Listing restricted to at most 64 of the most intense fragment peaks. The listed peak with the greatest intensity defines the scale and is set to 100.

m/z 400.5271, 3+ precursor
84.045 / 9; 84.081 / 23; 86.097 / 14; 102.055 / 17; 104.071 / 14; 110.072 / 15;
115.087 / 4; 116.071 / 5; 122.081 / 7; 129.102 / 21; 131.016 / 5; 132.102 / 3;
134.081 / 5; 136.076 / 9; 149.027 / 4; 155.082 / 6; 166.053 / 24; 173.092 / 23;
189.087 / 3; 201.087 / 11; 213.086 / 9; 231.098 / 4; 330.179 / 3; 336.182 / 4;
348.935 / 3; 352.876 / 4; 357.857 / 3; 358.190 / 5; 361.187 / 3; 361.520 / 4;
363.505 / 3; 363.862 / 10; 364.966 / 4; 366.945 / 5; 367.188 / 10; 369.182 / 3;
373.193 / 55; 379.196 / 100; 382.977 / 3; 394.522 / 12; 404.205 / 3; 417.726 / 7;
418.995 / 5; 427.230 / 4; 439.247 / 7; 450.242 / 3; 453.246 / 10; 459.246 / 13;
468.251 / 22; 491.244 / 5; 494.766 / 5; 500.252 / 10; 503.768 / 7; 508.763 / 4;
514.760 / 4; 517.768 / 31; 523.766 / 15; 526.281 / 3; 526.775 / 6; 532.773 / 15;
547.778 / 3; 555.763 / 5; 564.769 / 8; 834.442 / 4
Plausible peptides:
1) AEKRKEYEM[Oxidation], 0.90
PTMs: oxidation on M9
Molecular formula: C50H82N14O18S
Monoisotopic mass: 1198.5652 Da
Matched intensity: 51%
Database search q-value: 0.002
Observed mass: 1198.559 Da
Order not fixed by the main ion series: K3-Y7
Assignments:
  379.196 parent-CH4SO^3
  517.768 b8^2
  166.053 y1
  84.081 Imm-K-NH3
  173.092 a2
  468.251 y7-CH4SO^2
  102.055 Imm-E
  532.773 y8-CH4SO^2
  394.522 parent-H2O^3
  201.087 b2
  500.252 y7^2
  453.246 b7^2
  136.076 Imm-Y
  84.045 Imm-E-H2O
  564.769 y8^2
  491.244 y7-H2O^2
  555.763 y8-H2O^2
  508.763 b8-H2O^2
  231.098 y2-CH4SO

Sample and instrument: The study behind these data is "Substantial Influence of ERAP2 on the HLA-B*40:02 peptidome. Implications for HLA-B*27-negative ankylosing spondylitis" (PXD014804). Source species: Homo sapiens. No enzymatic digestion preceded the measurement of these peptides. The instrument in this experiment was Q Exactive; ions were fragmented by HCD.